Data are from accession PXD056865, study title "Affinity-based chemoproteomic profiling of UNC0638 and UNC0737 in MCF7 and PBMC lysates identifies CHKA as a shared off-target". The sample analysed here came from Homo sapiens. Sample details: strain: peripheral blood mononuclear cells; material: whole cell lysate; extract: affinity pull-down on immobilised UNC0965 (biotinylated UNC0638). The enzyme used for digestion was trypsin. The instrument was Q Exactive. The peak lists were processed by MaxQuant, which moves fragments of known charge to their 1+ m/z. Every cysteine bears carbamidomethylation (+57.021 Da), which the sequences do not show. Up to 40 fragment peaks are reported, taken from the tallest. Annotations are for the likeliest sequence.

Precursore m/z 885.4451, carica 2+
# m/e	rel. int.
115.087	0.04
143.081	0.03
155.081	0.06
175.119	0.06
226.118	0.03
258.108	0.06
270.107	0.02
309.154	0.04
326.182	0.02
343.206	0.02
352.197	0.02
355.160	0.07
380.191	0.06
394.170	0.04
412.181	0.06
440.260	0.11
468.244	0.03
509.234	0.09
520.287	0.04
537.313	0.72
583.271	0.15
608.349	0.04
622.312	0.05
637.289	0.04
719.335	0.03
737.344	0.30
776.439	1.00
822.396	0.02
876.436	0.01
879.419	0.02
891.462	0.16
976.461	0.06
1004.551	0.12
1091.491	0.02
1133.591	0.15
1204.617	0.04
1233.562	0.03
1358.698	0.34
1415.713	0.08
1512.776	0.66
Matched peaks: 175.12 (y(1) +R), 343.21 (y(3) +PA), 440.26 (y(4) +P), 537.31 (y(5) +P), 608.35 (y(6) +A), 776.44 (y(8) +PA), 891.46 (y(9) +D), 1004.55 (y(10) +L), 1133.59 (y(11) +E), 1204.62 (y(12) +A), 1358.70 (y(14) +PG), 1415.71 (y(15) +G), 1512.78 (y(16) +P), 143.08 (b(2) +AA), 258.11 (b(3) +D), 355.16 (b(4) +P), 412.18 (b(5) +G), 509.23 (b(6) +P), 637.29 (b(8) +GA), 879.42 (b(10) +EL), 1091.49 (b(12) +DP), 1233.56 (b(14) +AA), 326.18 (y(3)-NH3), 520.29 (y(5)-NH3), 394.17 (b(5)-H2O), 115.09 (a(2)), 876.44 (precursor-H2O 2+), 155.08 (PG internal), 226.12 (PGA internal), 270.11 (DPG internal), 309.15 (PGPG internal), 380.19 (PGPGA internal), 468.24 (PGAEL internal), 583.27 (PGAELD internal)
Candidate peptides:
- AADPGPGAELDPAAPPPAR | confident, 99%
PTMs: none
Monoisotopic mass: 1768.8744 Da
Mass error: +0.7 ppm
Intensity explained: 91%
Cleavages seen: 16 of 18
Organism: Homo sapiens
Observed mass: 1768.876 Da
Stretches of unproven order: P17-A18